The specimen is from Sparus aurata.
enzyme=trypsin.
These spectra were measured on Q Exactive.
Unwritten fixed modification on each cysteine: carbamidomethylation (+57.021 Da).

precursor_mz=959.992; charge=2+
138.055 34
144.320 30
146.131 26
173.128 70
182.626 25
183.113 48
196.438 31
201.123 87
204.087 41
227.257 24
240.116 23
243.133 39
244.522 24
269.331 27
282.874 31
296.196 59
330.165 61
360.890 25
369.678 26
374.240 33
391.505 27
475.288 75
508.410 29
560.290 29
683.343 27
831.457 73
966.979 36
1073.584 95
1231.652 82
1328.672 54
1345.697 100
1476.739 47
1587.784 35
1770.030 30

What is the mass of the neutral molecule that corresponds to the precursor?
With 1.00728 as the proton mass, (m/z − 1.00728) × 2 = 1917.969 Da.

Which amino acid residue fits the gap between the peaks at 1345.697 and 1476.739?
The distance between the peaks is 131.042, which fits the residue mass of methionine (M), 131.040.

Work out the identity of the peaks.
173.128: a2 | 183.113: b2-H2O | 201.123: b2 | 243.133: int IE | 296.196: b3-H2O | 330.165: int SIE | 374.240: y3 | 475.288: y4 | 831.457: y7 | 1073.584: y9 | 1231.652: y11 | 1328.672: y12-NH3 | 1345.697: y12 | 1476.739: y13

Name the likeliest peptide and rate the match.
1. ISIEMNGTLEDQLTNLK [99%]

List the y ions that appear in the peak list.
y3, y4, y7, y9, y11, y12 and y13.

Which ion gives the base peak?
Ion y12 is the peak at m/z 1345.697: the last 12 residues (NGTLEDQLTNLK), charge 1+.

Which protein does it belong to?
Actinin alpha 4 (ACTN4, A0A671W9K9), residues 731 to 747.

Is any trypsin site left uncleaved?
No, none.